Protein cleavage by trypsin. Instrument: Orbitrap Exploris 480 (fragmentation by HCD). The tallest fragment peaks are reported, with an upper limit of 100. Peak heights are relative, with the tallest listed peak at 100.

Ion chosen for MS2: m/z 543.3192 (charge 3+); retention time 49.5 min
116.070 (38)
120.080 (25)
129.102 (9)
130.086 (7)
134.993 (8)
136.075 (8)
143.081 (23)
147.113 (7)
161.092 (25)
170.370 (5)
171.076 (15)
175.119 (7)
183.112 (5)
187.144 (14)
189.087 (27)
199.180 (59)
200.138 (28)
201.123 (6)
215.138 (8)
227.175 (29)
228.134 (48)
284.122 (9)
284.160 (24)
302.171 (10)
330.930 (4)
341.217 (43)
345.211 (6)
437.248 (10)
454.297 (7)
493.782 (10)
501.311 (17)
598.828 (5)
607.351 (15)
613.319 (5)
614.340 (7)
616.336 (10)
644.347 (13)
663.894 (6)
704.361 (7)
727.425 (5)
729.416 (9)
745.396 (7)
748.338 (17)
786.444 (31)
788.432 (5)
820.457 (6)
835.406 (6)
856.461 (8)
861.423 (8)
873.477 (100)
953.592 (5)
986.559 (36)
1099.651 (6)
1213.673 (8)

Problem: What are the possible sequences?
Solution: STLLNLISGLDRPTK
Chance of being right: 90%

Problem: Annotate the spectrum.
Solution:
116.070: y2-NH3 2+
129.102: y1-H2O
130.086: y1-NH3
147.113: y1
161.092: a2
171.076: b2-H2O
183.112: internal IS-H2O
187.144: internal TL-CO
189.087: b2
199.180: internal LL-CO
200.138: internal LN-CO
201.123: internal IS
215.138: internal TL
227.175: internal LL
228.134: internal LN
284.160: b3-H2O
302.171: b3
341.217: internal LLN
345.211: y3
437.248: y8 2+
493.782: y9 2+
501.311: y4
598.828: y11-NH3 2+
607.351: y11 2+
616.336: y5
663.894: y12 2+
729.416: y6
786.444: y7
856.461: y8-NH3
873.477: y8
986.559: y9
1099.651: y10
1213.673: y11

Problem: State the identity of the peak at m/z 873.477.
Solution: Ion y8 is the peak at m/z 873.477: the last 8 residues (SGLDRPTK), charge 1+.

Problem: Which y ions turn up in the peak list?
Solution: y1, y3, y4, y5, y6, y7, y8, y9, y10, y11 and y12.